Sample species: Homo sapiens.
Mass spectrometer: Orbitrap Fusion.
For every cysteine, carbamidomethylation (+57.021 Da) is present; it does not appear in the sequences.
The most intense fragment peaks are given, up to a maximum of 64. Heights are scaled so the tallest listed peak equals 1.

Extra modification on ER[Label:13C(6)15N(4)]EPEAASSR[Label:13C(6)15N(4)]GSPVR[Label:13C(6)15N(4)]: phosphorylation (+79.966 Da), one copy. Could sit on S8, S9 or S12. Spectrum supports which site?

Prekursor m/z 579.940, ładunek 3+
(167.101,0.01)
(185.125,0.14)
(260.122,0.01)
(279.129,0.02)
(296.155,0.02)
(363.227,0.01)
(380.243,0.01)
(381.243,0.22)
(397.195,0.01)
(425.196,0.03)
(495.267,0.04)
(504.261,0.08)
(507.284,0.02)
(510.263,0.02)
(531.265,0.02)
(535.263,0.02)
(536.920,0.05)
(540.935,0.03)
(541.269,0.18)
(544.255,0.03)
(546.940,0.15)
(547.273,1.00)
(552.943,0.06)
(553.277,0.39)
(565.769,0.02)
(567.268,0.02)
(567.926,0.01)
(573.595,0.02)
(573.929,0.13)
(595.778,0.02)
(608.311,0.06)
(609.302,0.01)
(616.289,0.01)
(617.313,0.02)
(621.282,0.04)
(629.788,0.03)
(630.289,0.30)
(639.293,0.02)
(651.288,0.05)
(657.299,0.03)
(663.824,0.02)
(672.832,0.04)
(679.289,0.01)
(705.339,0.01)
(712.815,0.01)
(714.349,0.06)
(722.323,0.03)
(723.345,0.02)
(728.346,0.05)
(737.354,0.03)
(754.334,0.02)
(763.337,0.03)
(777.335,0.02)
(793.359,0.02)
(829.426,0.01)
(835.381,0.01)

Position of the modification: S12. Written out: ER[Label:13C(6)15N(4)]EPEAASSR[Label:13C(6)15N(4)]GS[Phospho]PVR[Label:13C(6)15N(4)]. There is a fit between b10++ at 567.268 and b11++ at 595.778 and S12, and none between b10++ at 567.268 and b11++ at 595.778 and S9. Checked against b10++ at 567.268 and b11++ at 595.778: S12 fits, no fit for S8.

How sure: secure
Ions assigned: 185.13 (y1), 279.13 (b2-NH3), 296.16 (b2), 381.24 (y3), 425.20 (b3), 495.27 (y10-H3PO4++), 507.28 (y5-H3PO4), 536.92 (y14+++), 544.26 (y10++), 547.27 (parent-H3PO4+++), 567.27 (b10++), 573.93 (parent-H2O+++), 595.78 (b11++), 608.31 (y12-H3PO4++), 630.29 (b12-H3PO4++), 651.29 (b5), 657.30 (y12++), 672.83 (y13-H3PO4++), 712.82 (y13-H2O++), 722.32 (b6), 728.35 (b14-H3PO4++), 754.33 (y6-NH3), 777.34 (b14++), 793.36 (b7)